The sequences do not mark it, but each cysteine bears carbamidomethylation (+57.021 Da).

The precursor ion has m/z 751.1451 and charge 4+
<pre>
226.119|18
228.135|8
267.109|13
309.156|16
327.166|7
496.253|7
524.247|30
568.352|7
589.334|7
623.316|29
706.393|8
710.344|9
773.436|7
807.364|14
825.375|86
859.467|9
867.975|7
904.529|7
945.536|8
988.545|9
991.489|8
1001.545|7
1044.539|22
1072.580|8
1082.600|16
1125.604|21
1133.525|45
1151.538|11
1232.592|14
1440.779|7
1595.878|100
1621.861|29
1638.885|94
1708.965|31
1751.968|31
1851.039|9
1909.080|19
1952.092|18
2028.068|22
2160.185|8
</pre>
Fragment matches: 1638.885 = y14; 825.375 = b8; 1133.525 = b11-H2O; 1751.968 = y15; 524.247 = b5; 1621.861 = y14-NH3; 623.316 = b6; 1125.604 = y9; 1952.092 = y17; 226.119 = internal PQ; 309.156 = internal PQT-H2O; 807.364 = b8-H2O; 1232.592 = b12-H2O; 267.109 = b2; 1151.538 = b11; 1851.039 = y16; 988.545 = y8; 710.344 = b7; 2160.185 = y19-NH3; 496.253 = a5; 589.334 = y5; 1440.779 = y12; 327.166 = internal PQT; 867.975 = y15-NH3 2+
Peptide call: HESGIVSDPQTVLPTTTLHEVK(+43.01)ALTER
Est. probability: 75%
Neutral mass: 3000.551 Da

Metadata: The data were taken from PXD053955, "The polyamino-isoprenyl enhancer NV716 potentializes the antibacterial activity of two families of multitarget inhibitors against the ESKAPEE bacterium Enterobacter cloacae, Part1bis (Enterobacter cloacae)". Origin (species): Enterobacter cloacae. The sample: strain: ATCC 23355; material: cell lysate; extract: streptavidin enrichment of click-labelled proteins. Peptides were generated by digestion with trypsin. Which instrument? Q Exactive Plus. Peaks come from MaxQuant's processed lists, in which most multiply charged fragments are given as 1+.